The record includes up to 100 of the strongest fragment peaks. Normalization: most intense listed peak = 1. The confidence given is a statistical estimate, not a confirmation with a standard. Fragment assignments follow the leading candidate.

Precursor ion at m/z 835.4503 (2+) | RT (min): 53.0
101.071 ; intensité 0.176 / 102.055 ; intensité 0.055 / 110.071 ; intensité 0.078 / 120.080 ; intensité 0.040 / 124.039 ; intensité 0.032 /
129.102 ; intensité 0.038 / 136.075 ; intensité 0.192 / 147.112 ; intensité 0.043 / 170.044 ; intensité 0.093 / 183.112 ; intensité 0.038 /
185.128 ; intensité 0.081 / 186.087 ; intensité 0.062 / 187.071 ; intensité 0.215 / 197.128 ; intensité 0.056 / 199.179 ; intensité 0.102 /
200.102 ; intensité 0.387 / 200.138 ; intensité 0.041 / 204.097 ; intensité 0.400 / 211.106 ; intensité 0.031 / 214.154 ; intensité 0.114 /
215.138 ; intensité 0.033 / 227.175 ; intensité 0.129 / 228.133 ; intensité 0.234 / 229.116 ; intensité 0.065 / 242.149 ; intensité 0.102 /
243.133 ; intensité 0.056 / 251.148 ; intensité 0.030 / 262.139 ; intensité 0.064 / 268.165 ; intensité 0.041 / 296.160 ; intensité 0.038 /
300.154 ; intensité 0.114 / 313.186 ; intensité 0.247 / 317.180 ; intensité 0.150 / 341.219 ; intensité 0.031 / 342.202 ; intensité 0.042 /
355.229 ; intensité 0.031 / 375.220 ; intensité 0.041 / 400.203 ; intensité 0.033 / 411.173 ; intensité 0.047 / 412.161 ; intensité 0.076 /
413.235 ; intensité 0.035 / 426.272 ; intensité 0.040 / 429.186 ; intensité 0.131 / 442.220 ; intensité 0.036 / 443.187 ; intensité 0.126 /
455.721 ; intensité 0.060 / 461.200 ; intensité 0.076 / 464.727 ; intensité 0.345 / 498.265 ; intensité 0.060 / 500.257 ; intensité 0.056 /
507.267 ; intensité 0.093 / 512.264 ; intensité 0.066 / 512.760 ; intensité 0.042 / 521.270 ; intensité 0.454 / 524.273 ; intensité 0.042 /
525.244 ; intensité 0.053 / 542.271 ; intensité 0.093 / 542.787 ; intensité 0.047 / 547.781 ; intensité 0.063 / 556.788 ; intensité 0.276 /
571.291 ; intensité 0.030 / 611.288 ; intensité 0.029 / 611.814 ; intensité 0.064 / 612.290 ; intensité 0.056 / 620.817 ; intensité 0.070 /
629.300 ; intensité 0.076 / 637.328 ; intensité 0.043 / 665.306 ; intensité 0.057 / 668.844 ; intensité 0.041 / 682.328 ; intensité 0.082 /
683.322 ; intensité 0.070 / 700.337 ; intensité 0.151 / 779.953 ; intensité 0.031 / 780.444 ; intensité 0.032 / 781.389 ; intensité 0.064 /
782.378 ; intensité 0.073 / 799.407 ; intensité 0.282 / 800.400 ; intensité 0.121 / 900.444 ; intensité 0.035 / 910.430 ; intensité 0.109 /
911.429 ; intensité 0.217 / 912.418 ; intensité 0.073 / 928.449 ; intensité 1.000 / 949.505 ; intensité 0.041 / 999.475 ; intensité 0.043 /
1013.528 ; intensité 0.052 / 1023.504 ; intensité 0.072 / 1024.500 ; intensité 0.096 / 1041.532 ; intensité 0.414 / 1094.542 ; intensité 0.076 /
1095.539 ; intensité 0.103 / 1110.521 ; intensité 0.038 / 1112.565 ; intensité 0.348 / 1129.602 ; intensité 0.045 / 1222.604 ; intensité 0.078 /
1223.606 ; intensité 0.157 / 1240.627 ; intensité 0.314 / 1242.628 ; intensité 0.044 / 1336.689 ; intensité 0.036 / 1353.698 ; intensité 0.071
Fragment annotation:
mz,ion
928.449,b8
521.270,b9(2+)
1041.532,b9
204.097,y2
200.102,internal-AQ
1112.565,b10
464.727,b8(2+)
1240.627,b11
799.407,b7
556.788,b10(2+)
313.186,internal-IAQ
228.133,internal-IN
911.429,b8-NH3
187.071,y2-NH3
136.075,immonium Y
101.071,a1
1223.606,b11-NH3
700.337,b6
317.180,y3
429.186,b3
227.175,internal-II
214.154,internal-QI-CO
300.154,y3-NH3
910.430,b8-H2O
1095.539,b10-NH3
242.149,internal-QI
199.179,internal-II-CO
1024.500,b9-NH3
542.271,b4
682.328,b6-H2O
185.128,internal-IA
110.071,immonium H
1222.604,b11-H2O
629.300,b5
412.161,b3-NH3
782.378,b7-NH3
1353.698,b12
620.817,b11(2+)
512.264,b9-H2O(2+)
229.116,internal-VE
611.814,b11-H2O(2+)
781.389,b7-H2O
547.781,b10-H2O(2+)
186.087,y2-H2O
455.721,b8-H2O(2+)
243.133,internal-EI
102.055,immonium E
525.244,b4-NH3
411.173,b3-H2O
342.202,internal-VEI
512.760,b9-NH3(2+)
668.844,b12-NH3(2+)
200.138,internal-IN-CO
426.272,internal-IAQI
1336.689,b12-NH3
413.235,y4-NH3
400.203,b7(2+)
215.138,internal-EI-CO
341.219,internal-IIN
211.106,internal-VE-H2O
355.229,internal-QII
251.148,internal-HL
611.288,b5-H2O
Peptide matches: {"QYHLSAVEIAQIINA": "firm, 99%"}
Modifications: none | Bonds covered: 11 of 14 | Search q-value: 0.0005 | Observed mass: 1668.886 Da

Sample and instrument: The digest was prepared with trypsin. Acquired on Q Exactive HF-X.